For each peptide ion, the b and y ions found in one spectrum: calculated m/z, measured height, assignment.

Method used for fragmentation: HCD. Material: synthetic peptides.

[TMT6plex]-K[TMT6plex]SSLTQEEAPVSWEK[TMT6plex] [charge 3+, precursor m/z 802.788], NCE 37
294.218; I=30 [b1++]
337.734; I=30 [b2++]
346.202; I=10 [y3++]
376.276; I=490 [y1]
381.250; I=160 [b3++]
437.792; I=180 [b4++]
487.779; I=80 [y6++]
488.316; I=260 [b5++]
505.318; I=410 [y2]
523.298; I=10 [y7++]
552.345; I=470 [b6++]
587.428; I=90 [b1]
616.866; I=810 [b7++]
674.460; I=30 [b2]
681.387; I=1000 [b8++]
691.398; I=270 [y3]
716.906; I=440 [b9++]
761.492; I=50 [b3]
765.432; I=30 [b10++]
778.430; I=570 [y4]
814.967; I=30 [b11++]
874.576; I=60 [b4]
877.498; I=120 [y5]
974.551; I=400 [y6]
1045.588; I=80 [y7]
1103.682; I=40 [b6]
1174.631; I=30 [y8]
1232.725; I=50 [b7]
1303.673; I=20 [y9]
1361.768; I=90 [b8]
1432.805; I=60 [b9]

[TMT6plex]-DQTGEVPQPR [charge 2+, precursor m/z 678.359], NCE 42
175.119; I=222 [y1]
272.172; I=458 [y2]
345.197; I=694 [b1]
400.230; I=28 [y3]
473.256; I=250 [b2]
497.283; I=444 [y4]
574.303; I=139 [b3]
596.352; I=403 [y5]
631.325; I=208 [b4]
725.394; I=28 [y6]
760.367; I=1000 [b5]
782.416; I=111 [y7]
859.436; I=375 [b6]
883.463; I=83 [y8]
956.489; I=14 [b7]
1011.522; I=208 [y9]
1084.547; I=42 [b8]

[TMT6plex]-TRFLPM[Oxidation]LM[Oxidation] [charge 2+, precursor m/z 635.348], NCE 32
166.053; I=750 [y1]
279.137; I=500 [y2]
422.766; I=250 [b5++]
496.283; I=1000 [b6++]
523.225; I=500 [y4]
552.826; I=750 [b7++]
747.471; I=1000 [b4]
991.560; I=250 [b6]

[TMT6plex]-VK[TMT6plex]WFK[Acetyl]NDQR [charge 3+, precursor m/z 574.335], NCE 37
175.119; I=120 [y1]
303.178; I=1000 [y2]
329.239; I=70 [b1]
343.752; I=90 [b2++]
418.204; I=10 [y3]
436.792; I=80 [b3++]
510.326; I=90 [b4++]
532.247; I=20 [y4]
595.379; I=90 [b5++]
652.400; I=70 [b6++]
686.497; I=20 [b2]
696.883; I=50 [y8++]
702.353; I=30 [y5]
709.913; I=410 [b7++]
773.943; I=30 [b8++]
849.421; I=30 [y6]
1035.501; I=20 [y7]

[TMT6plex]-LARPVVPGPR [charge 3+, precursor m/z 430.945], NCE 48
175.119; I=428 [y1]
213.627; I=60 [y4++]
272.172; I=155 [y2]
285.700; I=143 [b3++]
329.193; I=190 [y3]
334.226; I=131 [b4++]
343.254; I=810 [b1]
383.760; I=190 [b5++]
414.291; I=476 [b2]
426.246; I=1000 [y4]
433.295; I=107 [b6++]
481.821; I=36 [b7++]
510.332; I=71 [b8++]
570.393; I=36 [b3]
624.383; I=119 [y6]
667.445; I=24 [b4]
721.436; I=357 [y7]
766.514; I=48 [b5]

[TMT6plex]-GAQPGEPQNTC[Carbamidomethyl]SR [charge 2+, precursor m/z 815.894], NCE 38
175.119; I=150 [y1]
262.151; I=60 [y2]
287.192; I=140 [b1]
358.229; I=510 [b2]
486.287; I=1000 [b3]
637.272; I=60 [y5]
640.362; I=110 [b5]
769.404; I=690 [b6]
862.384; I=730 [y7]
994.516; I=110 [b8]
1048.448; I=110 [y9]
1108.558; I=60 [b9]
1145.500; I=700 [y10]

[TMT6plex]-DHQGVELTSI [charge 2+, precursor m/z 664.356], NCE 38
132.102; I=40 [y1]
219.134; I=120 [y2]
320.182; I=30 [y3]
345.197; I=70 [b1]
383.706; I=380 [b5++]
448.227; I=1000 [b6++]
482.256; I=200 [b2]
504.769; I=130 [b7++]
555.293; I=10 [b8++]
610.315; I=100 [b3]
667.336; I=110 [b4]
766.405; I=100 [b5]
895.447; I=130 [b6]
1008.531; I=30 [b7]

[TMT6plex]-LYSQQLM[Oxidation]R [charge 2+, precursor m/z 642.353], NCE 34
175.119; I=910 [y1]
343.254; I=810 [b1]
435.238; I=30 [y3]
506.318; I=620 [b2]
593.350; I=570 [b3]
721.408; I=800 [b4]
778.388; I=40 [y6]
849.467; I=1000 [b5]
941.451; I=40 [y7]
962.551; I=300 [b6]

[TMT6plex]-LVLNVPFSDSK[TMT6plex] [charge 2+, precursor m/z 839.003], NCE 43
343.254; I=1000 [b1]
376.276; I=160 [y1]
442.323; I=800 [b2]
463.308; I=660 [y2]
555.407; I=480 [b3]
578.335; I=90 [y3]
665.367; I=140 [y4]
669.450; I=900 [b4]
768.518; I=150 [b5]
812.435; I=80 [y5]
909.488; I=560 [y6]
1008.556; I=50 [y7]
1122.599; I=40 [y8]
1214.698; I=10 [b9]
1235.683; I=30 [y9]
1334.752; I=20 [y10]